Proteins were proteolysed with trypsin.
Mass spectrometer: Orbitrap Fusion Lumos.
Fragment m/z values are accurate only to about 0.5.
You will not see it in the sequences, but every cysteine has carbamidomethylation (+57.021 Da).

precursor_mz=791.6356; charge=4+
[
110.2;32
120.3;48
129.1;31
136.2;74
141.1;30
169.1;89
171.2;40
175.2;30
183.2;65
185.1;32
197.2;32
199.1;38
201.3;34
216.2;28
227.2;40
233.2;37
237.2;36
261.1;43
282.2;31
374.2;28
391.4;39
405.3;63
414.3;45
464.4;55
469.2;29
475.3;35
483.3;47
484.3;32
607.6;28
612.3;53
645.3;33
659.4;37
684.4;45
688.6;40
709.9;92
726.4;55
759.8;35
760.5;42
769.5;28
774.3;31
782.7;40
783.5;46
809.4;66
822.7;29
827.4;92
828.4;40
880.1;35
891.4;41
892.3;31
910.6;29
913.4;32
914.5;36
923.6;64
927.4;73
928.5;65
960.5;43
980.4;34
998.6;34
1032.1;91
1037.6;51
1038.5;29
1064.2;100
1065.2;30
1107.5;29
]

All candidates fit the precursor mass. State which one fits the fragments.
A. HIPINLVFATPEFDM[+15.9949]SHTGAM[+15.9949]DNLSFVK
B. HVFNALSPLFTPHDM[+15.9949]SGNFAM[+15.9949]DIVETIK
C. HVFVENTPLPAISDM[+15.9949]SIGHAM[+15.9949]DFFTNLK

The answer is C.

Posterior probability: 0.99
Assignments: {"374.2": "y3", "475.3": "y4", "769.5": "y6", "822.7": "y14++", "880.1": "y15++", "923.6": "y16++", "980.4": "y17++", "1064.2": "y19++", "483.3": "b4", "612.3": "b5", "726.4": "b6", "827.4": "b7", "414.3": "b7++", "1037.6": "b9", "129.1": "y1-H2O", "809.4": "b7-H2O", "110.2": "imm. H", "828.4": "b7 M+1", "1038.5": "b9 M+1"}